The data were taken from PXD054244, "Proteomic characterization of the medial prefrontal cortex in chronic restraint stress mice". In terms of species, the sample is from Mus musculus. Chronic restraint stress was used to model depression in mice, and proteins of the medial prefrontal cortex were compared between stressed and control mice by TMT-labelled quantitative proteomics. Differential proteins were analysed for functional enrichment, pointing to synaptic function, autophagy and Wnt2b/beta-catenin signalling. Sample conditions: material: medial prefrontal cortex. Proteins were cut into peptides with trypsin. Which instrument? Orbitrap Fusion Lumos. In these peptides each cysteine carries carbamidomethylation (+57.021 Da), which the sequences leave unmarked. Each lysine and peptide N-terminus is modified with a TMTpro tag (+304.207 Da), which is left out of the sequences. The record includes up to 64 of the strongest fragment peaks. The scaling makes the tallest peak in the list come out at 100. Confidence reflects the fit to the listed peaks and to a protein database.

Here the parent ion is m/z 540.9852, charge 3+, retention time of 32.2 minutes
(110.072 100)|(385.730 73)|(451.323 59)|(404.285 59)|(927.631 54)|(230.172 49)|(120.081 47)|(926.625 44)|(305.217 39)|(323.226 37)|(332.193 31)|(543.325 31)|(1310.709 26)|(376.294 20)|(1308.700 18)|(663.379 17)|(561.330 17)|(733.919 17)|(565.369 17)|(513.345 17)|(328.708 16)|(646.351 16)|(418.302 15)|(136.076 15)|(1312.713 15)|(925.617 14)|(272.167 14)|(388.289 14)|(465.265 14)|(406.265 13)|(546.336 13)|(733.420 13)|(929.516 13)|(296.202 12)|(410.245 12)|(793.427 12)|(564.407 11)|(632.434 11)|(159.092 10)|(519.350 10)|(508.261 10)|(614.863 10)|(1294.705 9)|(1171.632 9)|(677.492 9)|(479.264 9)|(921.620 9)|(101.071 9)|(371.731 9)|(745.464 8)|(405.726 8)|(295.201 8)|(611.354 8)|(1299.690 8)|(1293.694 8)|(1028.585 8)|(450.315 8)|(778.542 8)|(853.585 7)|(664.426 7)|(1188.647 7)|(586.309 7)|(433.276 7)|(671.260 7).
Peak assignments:
| m/z | ion |
|---|---|
| 120.081 | imm F |
| 305.217 | intact tag |
| 332.193 | b3^2+ |
| 405.726 | b4^2+ |
| 451.323 | y1 |
| 479.264 | b5^2+ |
| 565.369 | y2 |
| 646.351 | b3-17 |
| 663.379 | b3 |
| 664.426 | y3 |
| 793.427 | b4-17 |
Best match: RSDFFVNK
Confidence: 99%
Calculated mass: 1619.9281 Da; Mass error: +3.5 ppm; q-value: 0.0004; Organism: Mus musculus; Precursor neutral mass: 1619.934 Da